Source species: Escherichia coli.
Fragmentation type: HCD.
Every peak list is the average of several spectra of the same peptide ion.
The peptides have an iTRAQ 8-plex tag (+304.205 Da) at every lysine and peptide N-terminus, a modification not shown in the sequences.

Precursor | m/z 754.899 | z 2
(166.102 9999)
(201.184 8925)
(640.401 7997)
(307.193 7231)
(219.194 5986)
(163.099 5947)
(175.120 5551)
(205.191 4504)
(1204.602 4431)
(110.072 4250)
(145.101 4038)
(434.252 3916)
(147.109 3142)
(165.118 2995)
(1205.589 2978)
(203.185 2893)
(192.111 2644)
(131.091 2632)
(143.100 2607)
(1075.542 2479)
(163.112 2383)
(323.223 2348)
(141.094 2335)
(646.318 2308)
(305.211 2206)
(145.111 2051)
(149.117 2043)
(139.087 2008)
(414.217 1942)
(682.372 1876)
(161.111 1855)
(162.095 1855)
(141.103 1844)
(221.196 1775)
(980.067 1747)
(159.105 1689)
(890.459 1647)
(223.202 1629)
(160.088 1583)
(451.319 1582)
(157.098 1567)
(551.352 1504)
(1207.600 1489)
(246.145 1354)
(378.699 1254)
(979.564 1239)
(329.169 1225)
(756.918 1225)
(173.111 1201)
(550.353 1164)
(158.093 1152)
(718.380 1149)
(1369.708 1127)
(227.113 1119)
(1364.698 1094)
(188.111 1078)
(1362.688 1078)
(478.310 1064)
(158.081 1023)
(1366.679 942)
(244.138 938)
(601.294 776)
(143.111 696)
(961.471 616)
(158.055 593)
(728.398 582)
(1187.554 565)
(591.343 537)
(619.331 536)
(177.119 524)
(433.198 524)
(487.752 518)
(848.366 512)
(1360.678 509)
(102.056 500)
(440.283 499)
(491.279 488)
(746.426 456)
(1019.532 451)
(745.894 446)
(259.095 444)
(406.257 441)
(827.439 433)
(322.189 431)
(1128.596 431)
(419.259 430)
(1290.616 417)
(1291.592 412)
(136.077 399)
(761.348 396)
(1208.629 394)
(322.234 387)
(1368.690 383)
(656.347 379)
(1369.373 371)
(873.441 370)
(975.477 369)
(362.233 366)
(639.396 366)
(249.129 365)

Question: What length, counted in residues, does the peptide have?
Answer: Length: 10 residues.

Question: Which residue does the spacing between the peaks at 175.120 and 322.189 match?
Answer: It works out to 147.069, which fits phenylalanine (F) (residue mass 147.068).

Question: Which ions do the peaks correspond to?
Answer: 102.056: Imm-E | 110.072: Imm-H | 158.093: y1-NH3 | 175.120: y1 | 305.211: cleaved tag | 322.189: y2 | 406.257: a1 | 414.217: b5++ | 434.252: b1 | 487.752: b6++ | 491.279: b2 | 591.343: a3 | 619.331: b3 | 682.372: y5 | 745.894: precursor-H2O++ | 827.439: b5 | 873.441: y7-NH3 | 890.459: y7 | 1075.542: y9

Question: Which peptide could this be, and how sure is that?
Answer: EGQHAFVNFR (99%)

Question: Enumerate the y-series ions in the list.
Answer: y1, y2, y5, y7 and y9.

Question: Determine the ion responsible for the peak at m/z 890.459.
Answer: The peak at m/z 890.459 comes from y7, that is, the last 7 residues (HAFVNFR), charge 1+.